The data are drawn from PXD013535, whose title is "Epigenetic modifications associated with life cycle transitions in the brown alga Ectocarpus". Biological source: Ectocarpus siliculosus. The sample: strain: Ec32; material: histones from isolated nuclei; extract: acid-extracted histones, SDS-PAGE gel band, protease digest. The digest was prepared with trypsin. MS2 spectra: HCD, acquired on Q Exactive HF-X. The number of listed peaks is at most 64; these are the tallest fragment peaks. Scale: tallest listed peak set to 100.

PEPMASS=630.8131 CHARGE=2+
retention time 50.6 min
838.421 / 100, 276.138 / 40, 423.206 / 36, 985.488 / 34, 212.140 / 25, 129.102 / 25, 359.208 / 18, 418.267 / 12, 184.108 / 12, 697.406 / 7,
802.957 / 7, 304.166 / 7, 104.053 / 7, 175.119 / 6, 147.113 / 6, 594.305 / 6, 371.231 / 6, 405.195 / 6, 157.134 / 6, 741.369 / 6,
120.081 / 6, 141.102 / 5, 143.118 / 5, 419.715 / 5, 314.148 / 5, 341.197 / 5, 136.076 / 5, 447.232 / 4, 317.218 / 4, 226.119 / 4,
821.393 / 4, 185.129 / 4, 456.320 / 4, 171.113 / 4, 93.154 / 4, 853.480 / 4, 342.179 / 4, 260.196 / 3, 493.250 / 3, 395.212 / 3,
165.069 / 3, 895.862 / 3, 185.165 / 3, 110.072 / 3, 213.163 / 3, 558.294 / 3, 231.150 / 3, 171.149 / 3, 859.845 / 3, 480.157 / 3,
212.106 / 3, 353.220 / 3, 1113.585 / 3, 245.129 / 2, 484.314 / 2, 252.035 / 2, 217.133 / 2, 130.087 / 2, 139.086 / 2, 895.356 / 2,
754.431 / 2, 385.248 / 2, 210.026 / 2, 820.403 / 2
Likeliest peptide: M[Oxidation]KFPFFSNAR
ID confidence: 99%
Molecular formula: C59H85N15O14S
Theoretical neutral mass: 1259.6121 Da
Error: -0.4 ppm
Bonds covered: 7 of 9
Source protein: CbbX protein (cbbX, D8LPQ0)
Location: 350-359
Measured neutral mass: 1259.612 Da
Order taken from the database: S7-A9
Annotation:
175.119 y1
447.232 y4
594.305 y5
741.369 y6
838.421 y7
419.715 y7^2
985.488 y8
493.250 y8^2
1113.585 y9
276.138 b2
423.206 b3
821.393 y7-NH3
212.140 b2-CH4SO
359.208 b3-CH4SO
405.195 b3-H2O
395.212 a3
217.133 int. FP-CO
245.129 int. FP
104.053 imm M
120.081 imm F